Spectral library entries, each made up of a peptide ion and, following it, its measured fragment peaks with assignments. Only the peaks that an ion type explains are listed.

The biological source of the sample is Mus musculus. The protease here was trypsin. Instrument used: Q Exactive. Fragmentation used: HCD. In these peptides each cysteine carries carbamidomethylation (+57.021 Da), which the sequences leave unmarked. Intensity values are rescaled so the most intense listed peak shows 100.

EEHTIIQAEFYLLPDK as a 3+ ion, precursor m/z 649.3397
```
1198.579|5.3 (b10)
1095.584|7.1 (y9)
1051.504|18.6 (b9)
1033.483|5.3 (b9-H2O)
1024.544|5.7 (y8)
922.456|10.2 (b8)
895.489|30.3 (y7)
851.427|5.2 (b7)
748.425|22.4 (y6)
723.371|20.4 (b6)
705.357|5.2 (b6-H2O)
610.286|21.8 (b5)
592.272|23.9 (b5-H2O)
585.362|19.3 (y5)
582.287|5.3 (a5)
497.200|15.3 (b4)
479.192|16.1 (b4-H2O)
472.276|35.9 (y4)
461.734|4.4 (b8^2)
424.223|12.9 (internal FYL)
417.219|15.7 (b7-H2O^2)
359.193|100.0 (y3)
341.183|5.7 (y3-H2O)
311.140|7.4 (internal FY)
283.144|13.2 (internal FY-CO)
262.141|13.2 (y2)
227.176|2.5 (internal II)
213.088|4.3 (internal PD)
211.144|3.3 (internal LP)
201.088|5.6 (internal AE)
199.182|4.0 (internal II-CO)
185.092|2.4 (internal PD-CO)
183.150|4.9 (internal LP-CO)
173.092|2.8 (internal AE-CO)
147.113|12.6 (y1)
136.076|33.4 (immonium Y)
```
Confidence: 99%

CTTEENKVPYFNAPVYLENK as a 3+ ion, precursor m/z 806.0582
```
1454.741|47.6 (y12)
1369.593|17.5 (b11)
1194.610|28.5 (y10)
1047.565|30.4 (y9)
962.426|42.7 (b8)
944.410|15.9 (b8-H2O)
933.506|23.8 (y8)
862.470|100.0 (y7)
765.406|5.2 (y6)
727.868|7.1 (y12^2)
666.345|34.9 (y5)
602.323|7.8 (internal PVYLE)
593.273|16.5 (internal PYFNA)
522.234|17.2 (internal PYFN)
503.286|6.6 (y4)
474.173|4.9 (b4-H2O)
473.278|6.4 (internal PVYL)
471.257|4.0 (internal ENKV)
431.739|9.2 (y7^2)
408.193|16.7 (internal PYF)
390.197|5.8 (y3)
372.192|5.2 (y3-H2O)
360.192|16.5 (internal VPY)
345.125|5.1 (b3-H2O)
342.217|3.6 (internal NKV)
262.086|22.7 (b2)
261.155|7.9 (y2)
244.130|3.3 (y2-NH3)
243.147|4.2 (y2-H2O)
234.091|22.4 (a2)
```
Confidence: 99%

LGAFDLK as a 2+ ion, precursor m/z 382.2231
```
650.352|13.9 (y6)
593.333|3.8 (y5)
522.295|2.5 (y4)
504.244|2.0 (b5)
476.250|2.2 (a5)
391.162|7.2 (internal GAFD)
375.225|3.8 (y3)
334.140|5.1 (internal AFD)
276.136|1.4 (internal GAF)
263.103|4.6 (internal FD)
260.198|16.7 (y2)
242.187|2.6 (y2-H2O)
242.151|2.1 (b3)
219.114|1.3 (internal AF)
191.119|1.7 (internal AF-CO)
171.113|12.0 (b2)
147.113|10.3 (y1)
143.118|4.1 (a2)
130.087|4.6 (y1-NH3)
129.103|22.9 (y1-H2O)
129.066|1.7 (internal GA)
120.081|9.0 (immonium F)
101.072|1.0 (internal GA-CO)
86.097|100.0 (immonium L/I)
84.082|12.8 (immonium K-NH3)
```
Confidence: 98%